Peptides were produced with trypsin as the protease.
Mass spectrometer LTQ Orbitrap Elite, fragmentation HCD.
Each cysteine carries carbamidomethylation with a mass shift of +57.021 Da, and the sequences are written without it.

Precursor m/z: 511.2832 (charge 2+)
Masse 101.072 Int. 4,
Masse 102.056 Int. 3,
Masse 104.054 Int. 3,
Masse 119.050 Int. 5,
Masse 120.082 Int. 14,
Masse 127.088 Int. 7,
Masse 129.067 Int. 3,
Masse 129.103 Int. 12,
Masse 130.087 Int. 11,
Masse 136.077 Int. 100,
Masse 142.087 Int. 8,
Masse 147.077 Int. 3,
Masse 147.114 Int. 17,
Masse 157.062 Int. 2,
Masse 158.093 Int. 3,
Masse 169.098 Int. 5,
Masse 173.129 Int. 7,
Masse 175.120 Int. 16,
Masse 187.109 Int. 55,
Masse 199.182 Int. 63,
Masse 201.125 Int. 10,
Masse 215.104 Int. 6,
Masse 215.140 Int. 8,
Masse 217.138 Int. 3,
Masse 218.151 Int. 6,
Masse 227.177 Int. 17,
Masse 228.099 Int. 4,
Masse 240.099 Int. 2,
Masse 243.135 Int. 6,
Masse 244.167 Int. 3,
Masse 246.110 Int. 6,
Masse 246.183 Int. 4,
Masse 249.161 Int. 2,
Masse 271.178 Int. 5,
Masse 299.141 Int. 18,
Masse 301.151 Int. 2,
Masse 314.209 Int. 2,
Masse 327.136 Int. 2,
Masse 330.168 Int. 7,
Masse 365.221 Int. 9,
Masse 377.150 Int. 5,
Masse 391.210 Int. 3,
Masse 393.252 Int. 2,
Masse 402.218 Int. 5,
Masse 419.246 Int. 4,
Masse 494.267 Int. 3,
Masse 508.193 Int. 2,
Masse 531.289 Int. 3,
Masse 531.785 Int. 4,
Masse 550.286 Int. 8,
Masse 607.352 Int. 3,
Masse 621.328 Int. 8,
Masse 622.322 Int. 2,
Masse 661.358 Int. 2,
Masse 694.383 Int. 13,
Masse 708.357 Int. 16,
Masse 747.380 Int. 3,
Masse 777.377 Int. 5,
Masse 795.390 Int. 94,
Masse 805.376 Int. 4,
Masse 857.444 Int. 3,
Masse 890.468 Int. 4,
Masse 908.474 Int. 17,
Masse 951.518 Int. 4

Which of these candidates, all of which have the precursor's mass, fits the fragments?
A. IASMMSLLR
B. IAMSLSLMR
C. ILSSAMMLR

ILSSAMMLR, option C. In terms of matched b and y ions, the counts are 2 for A, 3 for B and 9 for C.

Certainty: 99%
Fragment annotation:
104.054  immonium M
158.093  y1-NH3
175.120  y1
199.182  a2
227.177  b2
228.099  internal-SSA-H2O
246.110  internal-SSA
271.178  y2-NH3
314.209  b3
377.150  internal-SSAM
402.218  y3-NH3
419.246  y3
550.286  y4
621.328  y5
708.357  y6
777.377  y7-H2O
795.390  y7
890.468  y8-H2O
908.474  y8